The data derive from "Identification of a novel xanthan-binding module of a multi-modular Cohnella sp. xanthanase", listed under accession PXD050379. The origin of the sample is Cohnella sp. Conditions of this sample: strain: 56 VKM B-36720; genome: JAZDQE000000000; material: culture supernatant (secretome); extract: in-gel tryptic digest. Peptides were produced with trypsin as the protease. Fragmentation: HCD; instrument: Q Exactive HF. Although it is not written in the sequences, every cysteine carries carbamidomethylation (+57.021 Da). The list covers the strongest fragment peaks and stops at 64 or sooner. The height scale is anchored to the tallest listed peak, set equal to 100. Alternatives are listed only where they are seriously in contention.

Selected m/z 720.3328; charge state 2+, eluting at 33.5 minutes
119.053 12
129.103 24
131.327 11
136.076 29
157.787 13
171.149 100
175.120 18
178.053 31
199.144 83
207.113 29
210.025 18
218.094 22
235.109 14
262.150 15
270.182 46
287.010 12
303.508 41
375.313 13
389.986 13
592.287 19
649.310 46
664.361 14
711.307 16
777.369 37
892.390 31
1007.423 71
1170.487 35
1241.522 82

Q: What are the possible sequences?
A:
#1 VVAYDDQGGAMASR [0.99]

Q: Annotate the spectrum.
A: 175.120 = y1 +R, 262.150 = y2 +S, 592.287 = y6, 649.310 = y7 +G, 777.369 = y8 +Q, 892.390 = y9 +D, 1007.423 = y10 +D, 1170.487 = y11 +Y, 1241.522 = y12 +A, 199.144 = b2 +VV, 270.182 = b3 +A, 171.149 = a2, 207.113 = AY-CO internal, 235.109 = AY internal, 136.076 = imm(Y)

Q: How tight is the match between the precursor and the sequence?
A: The expected m/z is 720.3328, making the error 0.0 ppm.

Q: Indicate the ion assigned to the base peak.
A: The signal at m/z 171.149 corresponds to a2, namely the first 2 residues (VV), charge 1+, minus CO.

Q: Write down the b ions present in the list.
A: b2 and b3.